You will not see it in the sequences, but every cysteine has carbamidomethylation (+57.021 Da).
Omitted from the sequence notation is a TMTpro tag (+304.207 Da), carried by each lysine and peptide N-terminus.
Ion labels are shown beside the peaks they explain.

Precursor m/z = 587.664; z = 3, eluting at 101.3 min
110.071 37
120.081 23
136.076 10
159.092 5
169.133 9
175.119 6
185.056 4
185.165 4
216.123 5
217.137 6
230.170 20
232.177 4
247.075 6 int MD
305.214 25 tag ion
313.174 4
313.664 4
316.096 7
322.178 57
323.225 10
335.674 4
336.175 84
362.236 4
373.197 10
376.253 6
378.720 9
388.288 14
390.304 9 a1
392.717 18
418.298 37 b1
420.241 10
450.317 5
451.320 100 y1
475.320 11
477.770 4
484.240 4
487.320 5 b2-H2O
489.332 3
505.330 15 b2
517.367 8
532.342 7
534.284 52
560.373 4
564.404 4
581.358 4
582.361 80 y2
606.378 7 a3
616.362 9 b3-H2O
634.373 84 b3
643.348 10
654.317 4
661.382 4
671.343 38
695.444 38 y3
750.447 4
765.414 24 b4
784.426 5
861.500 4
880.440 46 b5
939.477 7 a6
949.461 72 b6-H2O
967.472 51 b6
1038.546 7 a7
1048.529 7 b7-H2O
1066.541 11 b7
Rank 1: LSEMDSVLMK (secure)
Explained intensity: 54%
Bond coverage: 9 of 9
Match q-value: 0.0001
Protein match: Phosphatidylinositol glycan anchor biosynthesis, class G (Pigg, D3Z3Y1)
Protein positions: 236-245
Species: Mus musculus
Precursor neutral mass: 1759.970 Da

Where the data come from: The material is from Mus musculus. Sample details: material: chondrocytes; extract: total protein (unenriched); fraction: 08. Digested with trypsin. Measured on Orbitrap Fusion Lumos.